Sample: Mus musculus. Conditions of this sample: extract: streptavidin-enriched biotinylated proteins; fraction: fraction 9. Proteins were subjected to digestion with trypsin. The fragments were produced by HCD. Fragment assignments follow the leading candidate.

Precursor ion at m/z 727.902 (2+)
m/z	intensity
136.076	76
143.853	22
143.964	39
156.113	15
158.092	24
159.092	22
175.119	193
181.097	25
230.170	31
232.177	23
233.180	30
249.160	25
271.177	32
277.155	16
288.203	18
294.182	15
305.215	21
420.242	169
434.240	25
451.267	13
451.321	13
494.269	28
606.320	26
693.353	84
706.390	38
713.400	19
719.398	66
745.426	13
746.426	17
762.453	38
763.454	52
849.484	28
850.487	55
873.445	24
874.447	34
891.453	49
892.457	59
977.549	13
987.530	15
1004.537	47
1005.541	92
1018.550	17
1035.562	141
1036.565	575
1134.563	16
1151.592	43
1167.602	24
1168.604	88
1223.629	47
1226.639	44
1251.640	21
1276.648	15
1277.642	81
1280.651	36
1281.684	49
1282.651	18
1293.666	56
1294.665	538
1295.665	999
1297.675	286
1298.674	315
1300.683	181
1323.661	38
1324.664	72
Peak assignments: 175.119 (y1 +R); 288.203 (y2 +I); 451.267 (y3 +Y); 762.453 (y6 +PTL); 849.484 (y7 +S); 1035.562 (y8 +W); 420.242 (b1 +(tmtpro)-D); 606.320 (b2 +W); 693.353 (b3 +S); 891.453 (b5 +PT); 1004.537 (b6 +L); 1167.602 (b7 +Y); 158.092 (y1-17); 271.177 (y2-17); 434.240 (y3-17); 745.426 (y6-17); 873.445 (b5-18); 136.076 (Y immonium); 159.092 (W immonium); 305.215 (cleaved tag)
Best match: (tmtpro)-DWSPTLYIR
Chance of being right: 0.99
Mods: a TMTpro tag on the N-terminus | Calculated monoisotopic mass: 1453.7890 Da | Bond coverage: 7 of 8 | Source protein: Glycerol-3-phosphate dehydrogenase, mitochondrial (Gpd2, Q64521) | Measured neutral mass: 1453.789 Da